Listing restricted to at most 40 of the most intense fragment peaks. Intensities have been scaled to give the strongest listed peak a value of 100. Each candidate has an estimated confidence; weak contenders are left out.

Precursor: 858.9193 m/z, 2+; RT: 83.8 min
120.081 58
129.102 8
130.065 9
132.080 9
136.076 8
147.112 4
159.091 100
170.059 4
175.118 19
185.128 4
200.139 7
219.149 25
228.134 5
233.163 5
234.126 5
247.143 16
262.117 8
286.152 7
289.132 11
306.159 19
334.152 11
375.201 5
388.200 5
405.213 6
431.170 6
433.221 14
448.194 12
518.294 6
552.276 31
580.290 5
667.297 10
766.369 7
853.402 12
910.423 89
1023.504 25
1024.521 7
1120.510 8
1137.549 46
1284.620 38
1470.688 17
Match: FVWFNIGSVDTFER
Confidence in the match: confident
Runners-up: -
Mods: none; Formula: C82H113N19O22; Theoretical neutral mass: 1715.8308 Da; Intensity explained: 85%; From protein: Mitochondrial inner membrane m-AAA protease component AFG3L1 (Afg3l1, Q920A7); Residues: 204-217; Organism: Mus musculus; Residues the ladder does not order: F1-V2, T11-E13
Peak assignments: 175.118 = y1, 552.276 = y4, 667.297 = y5, 766.369 = y6, 853.402 = y7, 910.423 = y8, 1023.504 = y9, 1137.549 = y10, 1284.620 = y11, 1470.688 = y12, 247.143 = b2, 433.221 = b3, 580.290 = b4, 286.152 = y2-H2O, 219.149 = a2, 200.139 = int(NI-CO), 228.134 = int(NI), 262.117 = int(FN), 306.159 = int(WF-CO), 334.152 = int(WF), 375.201 = int(FNI), 448.194 = int(WFN), 120.081 = imm F, 159.091 = imm W

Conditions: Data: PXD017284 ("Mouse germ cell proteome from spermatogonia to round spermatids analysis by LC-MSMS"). The origin of the sample is Mus musculus. Conditions of this sample: material: male germ cells; fraction: fraction 5. Digestion: trypsin. Mass spectrometer Q Exactive HF, fragmentation HCD.